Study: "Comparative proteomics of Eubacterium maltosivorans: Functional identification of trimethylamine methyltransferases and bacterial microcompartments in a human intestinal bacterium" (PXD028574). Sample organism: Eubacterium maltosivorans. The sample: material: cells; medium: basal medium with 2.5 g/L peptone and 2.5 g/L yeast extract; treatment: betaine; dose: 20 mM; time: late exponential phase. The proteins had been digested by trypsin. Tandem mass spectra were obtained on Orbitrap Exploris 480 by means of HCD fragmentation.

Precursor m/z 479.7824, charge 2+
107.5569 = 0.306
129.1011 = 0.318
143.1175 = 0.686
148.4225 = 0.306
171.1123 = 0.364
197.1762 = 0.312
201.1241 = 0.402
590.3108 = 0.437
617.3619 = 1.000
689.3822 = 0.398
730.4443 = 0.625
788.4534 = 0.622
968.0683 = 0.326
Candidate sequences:
#1 GIVVQSVEK, 90%
Mods: none; Molecular formula: C42H75N11O14; Theoretical neutral mass: 957.5495 Da; Mass error: +0.8 ppm; Matched intensity: 46%; Bond coverage: 3 of 8; Organism: Eubacterium maltosivorans; Observed mass: 957.550 Da; Order not shown by the fragments: G1-I2, Q5-K9
Marked peaks:
- 129.1011: y1-H2O
- 143.1175: a2
- 171.1123: b2
- 590.3108: y5
- 689.3822: y6
- 788.4534: y7